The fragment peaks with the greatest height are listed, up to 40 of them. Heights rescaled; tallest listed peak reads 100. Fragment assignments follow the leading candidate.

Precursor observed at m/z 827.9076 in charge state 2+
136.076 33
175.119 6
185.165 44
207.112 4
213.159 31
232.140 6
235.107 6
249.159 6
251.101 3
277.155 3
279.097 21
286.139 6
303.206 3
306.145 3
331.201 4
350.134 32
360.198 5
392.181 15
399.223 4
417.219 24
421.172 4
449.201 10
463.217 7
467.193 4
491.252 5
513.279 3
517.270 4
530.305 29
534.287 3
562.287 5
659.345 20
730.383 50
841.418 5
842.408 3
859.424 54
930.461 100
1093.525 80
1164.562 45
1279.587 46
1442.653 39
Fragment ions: 175.119 = y1 +R, 232.140 = y2 +G, 360.198 = y3 +Q, 417.219 = y4 +G, 530.305 = y5 +L, 659.345 = y6 +E, 730.383 = y7 +A, 859.424 = y8 +E, 930.461 = y9 +A, 1093.525 = y10 +Y, 1164.562 = y11 +A, 1279.587 = y12 +D, 1442.653 = y13 +Y, 213.159 = b2 +VL, 491.252 = b4 +YD, 562.287 = b5 +A, 513.279 = y5-NH3, 841.418 = y8-H2O, 185.165 = a2, 534.287 = a5, 207.112 = int. AY-CO, 235.107 = int. AY, 249.159 = int. LY-CO, 251.101 = int. YD-CO, 277.155 = int. LY, 279.097 = int. YD, 306.145 = int. AYA, 350.134 = int. YDA, 392.181 = int. LYD, 421.172 = int. DAYA, 463.217 = int. LYDA, 136.076 = immonium Y
Best candidate: VLYDAYAEAELGQGR
P(correct): 99%
Theoretical neutral mass: 1653.7999 Da | Precursor error: +0.5 ppm | Bond coverage: 13 of 14 | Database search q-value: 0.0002 | Order taken from the database: V1-L2

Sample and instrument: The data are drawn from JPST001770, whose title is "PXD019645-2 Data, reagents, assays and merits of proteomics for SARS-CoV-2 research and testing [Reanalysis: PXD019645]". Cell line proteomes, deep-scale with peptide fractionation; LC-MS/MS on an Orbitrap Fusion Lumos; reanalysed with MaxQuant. The digest was prepared with trypsin. Acquired on Orbitrap Fusion Lumos.